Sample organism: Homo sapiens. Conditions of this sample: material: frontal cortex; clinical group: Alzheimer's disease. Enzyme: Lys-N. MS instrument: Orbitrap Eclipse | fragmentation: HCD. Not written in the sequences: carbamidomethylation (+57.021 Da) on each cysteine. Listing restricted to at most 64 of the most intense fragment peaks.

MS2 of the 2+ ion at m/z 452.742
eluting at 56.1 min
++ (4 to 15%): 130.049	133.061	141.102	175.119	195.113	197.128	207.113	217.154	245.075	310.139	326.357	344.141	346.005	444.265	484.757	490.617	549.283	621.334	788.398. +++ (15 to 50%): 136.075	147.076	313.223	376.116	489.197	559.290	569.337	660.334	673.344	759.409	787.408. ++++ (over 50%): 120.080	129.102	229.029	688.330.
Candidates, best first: {"KALMDEVV": 0.99}
Mods: none; Chemical formula: C39H69N9O13S; Backbone bonds with an ion: 5 of 7; Species: Homo sapiens; Order not shown by the fragments: K1-L3
Peaks accounted for:
- 217.15: y2
- 313.22: b3
- 444.27: b4
- 559.29: b5
- 688.33: b6
- 787.41: b7
- 660.33: a6
- 759.41: a7
- 376.12: internal MDE
- 489.20: internal LMDE